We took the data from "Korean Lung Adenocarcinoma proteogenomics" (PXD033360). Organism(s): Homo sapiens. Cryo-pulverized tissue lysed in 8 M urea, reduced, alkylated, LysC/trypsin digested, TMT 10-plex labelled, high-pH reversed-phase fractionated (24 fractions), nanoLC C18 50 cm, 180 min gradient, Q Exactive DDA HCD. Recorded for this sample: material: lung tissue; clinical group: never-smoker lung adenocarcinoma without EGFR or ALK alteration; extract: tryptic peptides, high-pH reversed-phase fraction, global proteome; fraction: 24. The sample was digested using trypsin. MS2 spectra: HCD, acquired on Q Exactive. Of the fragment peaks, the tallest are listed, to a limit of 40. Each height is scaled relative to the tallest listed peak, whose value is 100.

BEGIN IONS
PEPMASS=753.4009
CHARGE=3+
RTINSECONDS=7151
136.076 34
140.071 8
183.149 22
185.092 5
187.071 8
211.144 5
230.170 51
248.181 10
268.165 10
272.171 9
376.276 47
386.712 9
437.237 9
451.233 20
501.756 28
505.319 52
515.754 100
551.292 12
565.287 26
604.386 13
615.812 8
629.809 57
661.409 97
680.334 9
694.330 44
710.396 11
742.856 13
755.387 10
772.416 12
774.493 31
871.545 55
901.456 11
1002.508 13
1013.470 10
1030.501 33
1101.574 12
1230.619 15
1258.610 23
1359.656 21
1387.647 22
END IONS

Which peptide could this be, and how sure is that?
#1 (+229.16)-RGAEEEEVEEPLGVEK(+229.16) (very high, 99%)

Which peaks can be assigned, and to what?
int. PL-CO at 183.149, int. PL at 211.144, cleaved tag at 230.170, int. PLG at 268.165, y1 at 376.276, b5++ at 386.712, b6++ at 451.233, y2 at 505.319, b7++ at 515.754, b8++ at 565.287, y3 at 604.386, b9++ at 629.809, y4 at 661.409, b10++ at 694.330, b11++ at 742.856, b5-NH3 at 755.387, b5 at 772.416, y5 at 774.493, y6 at 871.545, b6 at 901.456, a7 at 1002.508, b7-NH3 at 1013.470, b7 at 1030.501, a9 at 1230.619, b9 at 1258.610, a10 at 1359.656, b10 at 1387.647

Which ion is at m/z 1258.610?
Peak m/z 1258.610 -> b9: the first 9 residues (RGAEEEEVE), charge 1+.

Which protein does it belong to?
Paralemmin-3 (PALM3, A6NDB9), residues 475 to 490.

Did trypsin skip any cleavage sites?
It contains 1, located after R1.